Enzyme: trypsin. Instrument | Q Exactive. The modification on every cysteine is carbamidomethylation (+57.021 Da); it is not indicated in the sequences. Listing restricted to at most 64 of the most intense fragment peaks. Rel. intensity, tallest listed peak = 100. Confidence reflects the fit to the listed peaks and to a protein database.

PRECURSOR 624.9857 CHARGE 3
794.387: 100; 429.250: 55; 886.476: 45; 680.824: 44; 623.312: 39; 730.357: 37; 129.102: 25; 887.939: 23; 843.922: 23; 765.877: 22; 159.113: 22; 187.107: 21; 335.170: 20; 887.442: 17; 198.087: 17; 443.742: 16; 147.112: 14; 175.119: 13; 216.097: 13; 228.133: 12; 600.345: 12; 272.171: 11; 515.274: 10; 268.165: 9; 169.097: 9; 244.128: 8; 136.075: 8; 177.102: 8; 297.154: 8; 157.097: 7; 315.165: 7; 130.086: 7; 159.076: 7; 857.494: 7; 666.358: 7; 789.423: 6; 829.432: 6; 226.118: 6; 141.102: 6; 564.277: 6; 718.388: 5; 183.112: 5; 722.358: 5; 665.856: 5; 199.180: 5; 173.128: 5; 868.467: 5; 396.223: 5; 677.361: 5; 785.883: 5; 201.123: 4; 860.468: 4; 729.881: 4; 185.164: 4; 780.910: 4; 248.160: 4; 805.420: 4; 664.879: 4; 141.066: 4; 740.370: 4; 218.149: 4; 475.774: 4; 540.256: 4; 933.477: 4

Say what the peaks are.
175.119 = y1+ | 600.345 = y6+ | 857.494 = y8+ | 429.250 = y8++ | 515.274 = y10++ | 623.312 = y12++ | 680.824 = y13++ | 730.357 = y14++ | 765.877 = y15++ | 794.387 = y16++ | 843.922 = y17++ | 887.442 = y18++ | 187.107 = b2+ | 169.097 = b2-H2O+ | 268.165 = b3-H2O+ | 396.223 = b5-H2O+ | 159.113 = a2+ | 129.102 = int. VG-CO | 141.066 = int. SA-H2O | 157.097 = int. VG | 159.076 = int. SA | 226.118 = int. SVG-H2O | 228.133 = int. VGA | 244.128 = int. SVG | 315.165 = int. SVGA | 887.939 = y18++ isotope

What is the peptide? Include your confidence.
VSVGAVDSEGDTRPSALGR (0.99)

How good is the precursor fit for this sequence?
The deviation from the calculated m/z of 624.9852 is +0.8 ppm.

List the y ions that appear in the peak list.
y1, y6, y8, y10, y12, y13, y14, y15, y16, y17 and y18.